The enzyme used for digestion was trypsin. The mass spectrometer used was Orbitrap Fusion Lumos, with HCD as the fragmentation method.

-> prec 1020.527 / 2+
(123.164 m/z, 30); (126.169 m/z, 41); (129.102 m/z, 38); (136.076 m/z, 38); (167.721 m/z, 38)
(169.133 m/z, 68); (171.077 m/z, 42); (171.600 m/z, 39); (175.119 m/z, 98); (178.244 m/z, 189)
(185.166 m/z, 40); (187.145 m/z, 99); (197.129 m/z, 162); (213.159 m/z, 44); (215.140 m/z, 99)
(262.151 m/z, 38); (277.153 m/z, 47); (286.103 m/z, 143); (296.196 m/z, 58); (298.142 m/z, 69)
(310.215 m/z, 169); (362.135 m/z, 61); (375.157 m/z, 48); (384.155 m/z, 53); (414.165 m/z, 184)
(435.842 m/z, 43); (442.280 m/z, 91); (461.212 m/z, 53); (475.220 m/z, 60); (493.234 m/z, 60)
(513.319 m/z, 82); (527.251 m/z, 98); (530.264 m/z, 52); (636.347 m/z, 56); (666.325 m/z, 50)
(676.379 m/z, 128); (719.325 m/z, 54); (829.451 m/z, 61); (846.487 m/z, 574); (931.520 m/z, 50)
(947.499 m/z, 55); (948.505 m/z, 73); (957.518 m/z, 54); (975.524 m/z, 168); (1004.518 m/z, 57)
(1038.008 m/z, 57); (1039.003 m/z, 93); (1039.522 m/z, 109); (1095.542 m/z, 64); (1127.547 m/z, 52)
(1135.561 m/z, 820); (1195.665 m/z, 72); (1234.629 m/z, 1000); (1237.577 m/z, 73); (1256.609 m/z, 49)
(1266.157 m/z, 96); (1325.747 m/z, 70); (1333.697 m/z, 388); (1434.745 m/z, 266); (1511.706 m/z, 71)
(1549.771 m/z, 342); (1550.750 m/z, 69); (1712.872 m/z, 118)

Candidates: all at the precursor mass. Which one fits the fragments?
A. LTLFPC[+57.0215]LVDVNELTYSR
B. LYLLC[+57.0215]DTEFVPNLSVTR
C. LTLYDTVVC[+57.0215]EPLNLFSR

C. Matched b and y ions: 3 for A, 2 for B and 11 for C.

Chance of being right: 99%
Interpreted peaks:
- immonium Y, 136.076
- y1, 175.119
- a2, 187.145
- b2-H2O, 197.129
- b2, 215.140
- y2, 262.151
- int. LY, 277.153
- b3-H2O, 310.215
- int. TLYD, 493.234
- y5, 636.347
- y7, 846.487
- y8-H2O, 957.518
- y8, 975.524
- y9, 1135.561
- y10, 1234.629
- y11, 1333.697
- y12, 1434.745
- y13, 1549.771